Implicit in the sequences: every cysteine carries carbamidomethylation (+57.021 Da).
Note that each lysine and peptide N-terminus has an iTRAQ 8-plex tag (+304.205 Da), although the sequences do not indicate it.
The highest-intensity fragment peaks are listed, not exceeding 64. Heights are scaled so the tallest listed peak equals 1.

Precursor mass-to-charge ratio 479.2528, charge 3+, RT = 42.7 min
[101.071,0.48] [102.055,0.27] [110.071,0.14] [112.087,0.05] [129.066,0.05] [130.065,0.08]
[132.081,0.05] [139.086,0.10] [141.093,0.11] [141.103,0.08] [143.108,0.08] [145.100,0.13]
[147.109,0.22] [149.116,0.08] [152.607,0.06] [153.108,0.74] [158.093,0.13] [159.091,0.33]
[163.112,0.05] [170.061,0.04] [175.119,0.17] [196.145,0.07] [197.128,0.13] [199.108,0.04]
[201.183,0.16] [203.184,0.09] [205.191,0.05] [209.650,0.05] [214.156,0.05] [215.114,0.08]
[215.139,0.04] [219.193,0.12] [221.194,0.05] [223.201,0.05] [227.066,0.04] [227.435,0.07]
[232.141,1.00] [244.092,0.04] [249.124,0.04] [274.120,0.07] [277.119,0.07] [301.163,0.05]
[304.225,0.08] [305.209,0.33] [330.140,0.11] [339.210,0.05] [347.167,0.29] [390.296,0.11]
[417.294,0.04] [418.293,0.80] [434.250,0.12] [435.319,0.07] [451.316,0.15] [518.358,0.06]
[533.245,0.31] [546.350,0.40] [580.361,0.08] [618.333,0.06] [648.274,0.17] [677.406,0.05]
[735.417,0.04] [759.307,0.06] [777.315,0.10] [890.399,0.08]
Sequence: IQLEDWN[Deamidated]GR
Match confidence: 0.99
Runners-up: none found
Calculated monoisotopic mass: 1434.7410 Da; Intensity explained: 53%; Neutral mass: 1434.737 Da
Peak assignments: 232.14 [y2], 418.29 [b1], 101.07 [imm. Q], 546.35 [b2], 159.09 [imm. W], 533.25 [y4], 347.17 [y3], 102.06 [imm. E], 175.12 [y1], 648.27 [y5], 158.09 [y1-NH3], 390.30 [a1], 330.14 [y3-NH3], 777.32 [y6], 890.40 [y7], 215.11 [y2-NH3], 518.36 [a2], 759.31 [y6-H2O], 112.09 [imm. R-NH3]

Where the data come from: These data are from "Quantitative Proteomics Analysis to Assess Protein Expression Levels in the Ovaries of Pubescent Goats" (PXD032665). The analysed material came from Capra hircus. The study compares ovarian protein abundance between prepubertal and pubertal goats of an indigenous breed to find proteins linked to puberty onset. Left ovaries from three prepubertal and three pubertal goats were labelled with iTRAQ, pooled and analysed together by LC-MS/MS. Recorded for this sample: strain: Anhui white goat; material: ovary; itraq mix: prepubertal and pubertal ovaries. Digestion was done with trypsin. Which instrument? Q Exactive HF.